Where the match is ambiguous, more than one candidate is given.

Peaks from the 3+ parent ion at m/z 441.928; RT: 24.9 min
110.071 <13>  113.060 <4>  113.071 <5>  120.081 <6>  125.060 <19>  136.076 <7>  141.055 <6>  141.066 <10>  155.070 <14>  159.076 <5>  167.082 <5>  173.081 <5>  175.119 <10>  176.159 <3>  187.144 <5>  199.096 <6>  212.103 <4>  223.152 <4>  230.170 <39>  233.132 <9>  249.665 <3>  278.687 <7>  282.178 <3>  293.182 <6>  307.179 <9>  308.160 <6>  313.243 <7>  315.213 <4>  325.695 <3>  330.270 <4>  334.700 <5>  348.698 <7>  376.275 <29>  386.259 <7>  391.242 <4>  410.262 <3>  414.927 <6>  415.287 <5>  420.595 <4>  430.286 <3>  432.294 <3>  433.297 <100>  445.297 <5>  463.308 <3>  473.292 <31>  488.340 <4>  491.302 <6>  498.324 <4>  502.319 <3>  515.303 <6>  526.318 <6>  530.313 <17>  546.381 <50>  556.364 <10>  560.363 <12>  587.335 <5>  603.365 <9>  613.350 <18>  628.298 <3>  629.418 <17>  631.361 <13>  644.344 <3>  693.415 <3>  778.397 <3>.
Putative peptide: DK(tmt)GTM(ox)LGK(tmt) (prob. 0.99)
Modifications: a TMT 6/10/11-plex tag on K2, oxidation on M5 and a TMT 6/10/11-plex tag on K8
Monoisotopic mass: 1322.7634 Da
Matched intensity: 58%
Source protein: Carbamoyl-phosphate synthase [ammonia], mitochondrial (Cps1, Q8C196)
Location: 175-182
Observed mass: 1322.762 Da
Labelled peaks: {"433.297": "y(2)", "546.381": "y(3)", "230.170": "tag ion", "473.292": "b(2)", "376.275": "y(1)", "613.350": "b(4)-H2O", "530.313": "b(3)", "629.418": "y(4)-CH4SO", "631.361": "b(4)", "141.066": "GT-H2O internal", "603.365": "a(4)", "307.179": "b(4)-H2O 2+", "159.076": "GT internal", "445.297": "a(2)", "415.287": "y(2)-H2O", "420.595": "prec-CH4SO 3+", "778.397": "b(5)", "693.415": "y(4)", "502.319": "a(3)"}

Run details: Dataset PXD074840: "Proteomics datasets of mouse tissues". Sample from Mus musculus. Tissue lysis in RIPA, acetone precipitation, trypsin digestion, TMT11plex labelling, ZIC-HILIC glycopeptide enrichment; Vanquish Neo nanoLC, Orbitrap Exploris 240, DDA stepped HCD. Conditions of this sample: strain: C57BL/6N; sex: male and female mixed in TMT set. Proteins were proteolysed with trypsin. The mass spectrometer used was Orbitrap Exploris 240, with HCD as the fragmentation method.